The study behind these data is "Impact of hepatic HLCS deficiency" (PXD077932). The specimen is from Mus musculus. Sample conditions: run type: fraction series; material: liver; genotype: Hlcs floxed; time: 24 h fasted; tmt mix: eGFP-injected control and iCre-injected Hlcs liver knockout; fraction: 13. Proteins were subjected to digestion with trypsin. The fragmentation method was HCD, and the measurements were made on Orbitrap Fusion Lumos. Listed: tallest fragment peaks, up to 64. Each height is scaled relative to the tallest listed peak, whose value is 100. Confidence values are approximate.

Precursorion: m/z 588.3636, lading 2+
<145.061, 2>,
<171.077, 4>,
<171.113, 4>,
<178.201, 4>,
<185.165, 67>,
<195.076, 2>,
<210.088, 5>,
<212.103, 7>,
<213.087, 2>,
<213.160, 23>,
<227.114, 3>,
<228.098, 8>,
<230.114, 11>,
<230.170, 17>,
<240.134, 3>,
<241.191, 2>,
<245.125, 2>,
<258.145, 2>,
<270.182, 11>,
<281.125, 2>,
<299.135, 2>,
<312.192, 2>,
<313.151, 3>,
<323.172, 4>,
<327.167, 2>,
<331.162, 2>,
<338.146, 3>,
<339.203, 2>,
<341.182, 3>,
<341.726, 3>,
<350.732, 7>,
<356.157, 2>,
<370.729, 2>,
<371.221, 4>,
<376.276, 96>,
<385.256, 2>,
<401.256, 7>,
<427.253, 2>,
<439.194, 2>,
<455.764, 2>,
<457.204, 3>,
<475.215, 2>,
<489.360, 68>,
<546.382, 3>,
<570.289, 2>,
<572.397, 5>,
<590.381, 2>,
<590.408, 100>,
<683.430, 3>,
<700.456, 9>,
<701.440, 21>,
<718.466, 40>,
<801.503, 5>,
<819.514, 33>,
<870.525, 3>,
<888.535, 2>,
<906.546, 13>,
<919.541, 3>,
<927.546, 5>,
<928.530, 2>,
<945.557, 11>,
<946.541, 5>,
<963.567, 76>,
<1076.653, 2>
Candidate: VIGSTQTIK[TMT6plex]
Conf.: firm, 99%
Theoretical neutral mass: 1174.7124 Da; Cleavages seen: 8 of 8; Protein: Carboxylic ester hydrolase (Ces2g, E9PV38); Protein positions: 354-362; Taxon: Mus musculus; Precursor neutral mass: 1174.713 Da
Annotated peaks:
- 590.41: y_3
- 376.28: y_1
- 963.57: y_7
- 489.36: y_2
- 185.17: a_2
- 718.47: y_4
- 819.51: y_5
- 213.16: b_2
- 701.44: y_4-17
- 230.17: tag ion
- 906.55: y_6
- 945.56: y_7-18
- 270.18: b_3
- 230.11: internal TQ
- 700.46: y_4-18
- 350.73: y_4-18^2
- 401.26: y_5-18^2
- 212.10: internal TQ-18
- 946.54: y_7-17
- 801.50: y_5-18
- 572.40: y_3-18
- 171.11: internal IG
- 313.15: internal TQT-18
- 240.13: internal IGS-18
- 258.15: internal IGS
- 145.06: internal GS
- 331.16: internal TQT
- 1076.65: y_8
- 888.54: y_6-18
- 339.20: b_4-18